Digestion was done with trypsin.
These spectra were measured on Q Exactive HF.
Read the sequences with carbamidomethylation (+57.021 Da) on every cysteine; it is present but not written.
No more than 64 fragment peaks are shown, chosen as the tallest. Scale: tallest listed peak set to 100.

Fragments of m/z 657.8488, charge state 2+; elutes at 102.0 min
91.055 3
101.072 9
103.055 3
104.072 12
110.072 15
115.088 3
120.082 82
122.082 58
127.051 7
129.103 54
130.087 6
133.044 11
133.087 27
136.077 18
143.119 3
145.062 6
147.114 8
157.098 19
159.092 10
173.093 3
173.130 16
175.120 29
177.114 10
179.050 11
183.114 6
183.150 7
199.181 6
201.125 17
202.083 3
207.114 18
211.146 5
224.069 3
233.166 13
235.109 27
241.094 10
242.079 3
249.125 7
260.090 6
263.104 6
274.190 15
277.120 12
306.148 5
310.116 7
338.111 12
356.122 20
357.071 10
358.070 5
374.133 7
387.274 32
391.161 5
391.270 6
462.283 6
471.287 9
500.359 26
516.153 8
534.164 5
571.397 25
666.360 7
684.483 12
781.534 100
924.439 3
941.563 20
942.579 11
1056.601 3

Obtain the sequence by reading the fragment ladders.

Precursor: m/z 657.8488; charge: 2+; neutral mass: 1313.683 Da.

y fragments, read from the C-terminus, starting with one water and one proton (19.018):
y1 175.120: +156.102 = R
y2 274.190: +99.070 = V
y3 387.274: +113.084 = L/I
y4 500.359: +113.085 = L/I
y5 571.397: +71.038 = A
y6 684.483: +113.086 = L/I
y7 781.534: +97.051 = P
y8 941.563: +160.029 = C(+57.02)
y9 1056.601: +115.038 = D
From the final y ion to the whole peptide (MH+): 258.09 = tentatively E + E

Beginning at a proton (1.007), read the b ions from the N-terminus:
b? 202.083: +201.076 = a gap consistent with N + S
b? 374.133: +172.050 = a gap consistent with D + G
b? 534.164: +160.031 = C(+57.02)

The complement of y 1056.601 lies 57.01 from b 202.083: G

Sequence with mass gaps: <gap 201.076>GDCPLALLVR. Any L could be I.

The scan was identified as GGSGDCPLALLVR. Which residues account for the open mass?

201.076: GGS, 201.075 by calculation
Calculated mass 1313.676 Da; observed 1313.683 Da.

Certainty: confident
Peaks accounted for: 133.044 -> C(cam) immonium; 175.120 -> y1; 202.083 -> b3; 241.094 -> b4-H2O; 242.079 -> internal SGD-H2O; 260.090 -> internal SGD; 274.190 -> y2; 356.122 -> b5-H2O; 374.133 -> b5; 387.274 -> y3; 391.270 -> y7++; 471.287 -> y8++; 500.359 -> y4; 516.153 -> b6-H2O; 534.164 -> b6; 571.397 -> y5; 684.483 -> y6; 781.534 -> y7; 941.563 -> y8; 1056.601 -> y9